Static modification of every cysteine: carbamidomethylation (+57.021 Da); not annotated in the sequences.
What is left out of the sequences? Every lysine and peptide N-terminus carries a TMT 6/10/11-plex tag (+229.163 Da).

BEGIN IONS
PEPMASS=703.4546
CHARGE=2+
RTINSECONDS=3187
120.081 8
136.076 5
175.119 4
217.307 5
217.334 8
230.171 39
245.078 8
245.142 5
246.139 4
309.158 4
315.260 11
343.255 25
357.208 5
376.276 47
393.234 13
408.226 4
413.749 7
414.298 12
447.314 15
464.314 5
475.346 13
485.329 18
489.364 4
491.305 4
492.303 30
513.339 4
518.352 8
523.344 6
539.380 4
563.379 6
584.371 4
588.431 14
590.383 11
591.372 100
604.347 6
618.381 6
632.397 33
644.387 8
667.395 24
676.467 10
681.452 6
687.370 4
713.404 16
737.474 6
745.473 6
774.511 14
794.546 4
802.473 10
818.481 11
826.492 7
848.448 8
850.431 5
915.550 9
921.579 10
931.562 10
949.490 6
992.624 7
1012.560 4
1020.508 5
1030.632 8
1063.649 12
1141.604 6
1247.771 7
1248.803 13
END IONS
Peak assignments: 376.276 y1+; 475.346 y2+; 588.431 y3+; 774.511 y4+; 921.579 y5+; 992.624 y6+; 1063.649 y7+; 343.255 b1+; 414.298 b2+; 485.329 b3+; 632.397 b4+; 818.481 b5+; 931.562 b6+; 1030.632 b7+; 315.260 a1+; 120.081 immonium F; 230.171 cleaved tag
Possible peptides:
  LAAFWLVK, 0.99
Bond coverage: 7 of 7
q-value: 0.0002

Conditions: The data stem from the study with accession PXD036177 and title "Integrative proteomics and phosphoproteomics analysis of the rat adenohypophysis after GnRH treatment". The specimen is from Rattus norvegicus. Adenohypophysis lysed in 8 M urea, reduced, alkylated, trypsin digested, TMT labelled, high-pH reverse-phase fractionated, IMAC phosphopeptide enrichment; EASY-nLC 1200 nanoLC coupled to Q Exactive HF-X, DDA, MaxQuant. The sample was digested using trypsin. Fragmentation method: HCD.